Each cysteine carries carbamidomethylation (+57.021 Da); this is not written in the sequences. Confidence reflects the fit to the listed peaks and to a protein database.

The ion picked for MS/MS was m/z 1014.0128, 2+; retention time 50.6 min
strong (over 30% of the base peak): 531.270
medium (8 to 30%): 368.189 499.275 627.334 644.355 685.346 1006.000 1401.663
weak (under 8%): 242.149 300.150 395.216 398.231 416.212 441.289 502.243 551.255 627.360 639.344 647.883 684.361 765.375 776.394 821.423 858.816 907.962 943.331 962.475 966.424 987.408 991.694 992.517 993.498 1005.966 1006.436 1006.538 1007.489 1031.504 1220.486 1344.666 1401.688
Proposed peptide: NVTAIQGPGGK[+43.0058]WMIPSEAK (confidence 35%); else something else (confidence 65%)
Explained peaks: 242.149 int IQ, 368.189 b4-H2O, 416.212 y4-H2O, 499.275 b5, 531.270 y5, 627.334 b6, 644.355 y6, 684.361 b7, 821.423 y15(2+)

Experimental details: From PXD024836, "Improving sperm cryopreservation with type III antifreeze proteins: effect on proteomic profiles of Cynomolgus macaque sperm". Sample details: organism: Macaca fascicularis; material: sperm. Proteolytic enzyme: trypsin. Instrument for these spectra: timsTOF Pro.